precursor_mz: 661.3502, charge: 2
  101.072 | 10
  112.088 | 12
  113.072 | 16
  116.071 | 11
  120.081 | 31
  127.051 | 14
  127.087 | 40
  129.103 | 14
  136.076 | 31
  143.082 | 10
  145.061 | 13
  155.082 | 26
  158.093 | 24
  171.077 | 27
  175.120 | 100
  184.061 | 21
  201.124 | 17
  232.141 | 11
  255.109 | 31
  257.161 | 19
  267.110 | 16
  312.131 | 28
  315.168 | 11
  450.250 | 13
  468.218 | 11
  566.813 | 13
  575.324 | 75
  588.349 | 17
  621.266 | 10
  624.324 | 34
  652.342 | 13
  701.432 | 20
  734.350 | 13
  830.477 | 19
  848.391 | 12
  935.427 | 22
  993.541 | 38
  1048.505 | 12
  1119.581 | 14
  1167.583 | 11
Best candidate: [Carbamidomethyl]-DRYEINSLVR (70%) / D[Carbamidomethyl]RYEINSLVR (20%)
Too few site-determining ions to place the modification firmly.
Observed mass: 1320.686 Da
Annotation under the best match: 112.088 = R-17 immonium, 136.076 = Y immonium, 145.061 = a1, 158.093 = y1-17, 175.120 = y1, 201.124 = int SL, 257.161 = y2-17, 312.131 = b2-17, 315.168 = int INS, 468.218 = b7^2, 566.813 = y9-17^2, 575.324 = y9^2, 588.349 = y5, 621.266 = b4, 652.342 = parent-18^2, 701.432 = y6, 734.350 = b5, 830.477 = y7, 848.391 = b6, 935.427 = b7, 993.541 = y8, 1048.505 = b8

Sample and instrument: Species sampled: Homo sapiens. Sample details: material: articular cartilage; extract: deep zone. The sample was digested using trypsin. Measured on Q Exactive.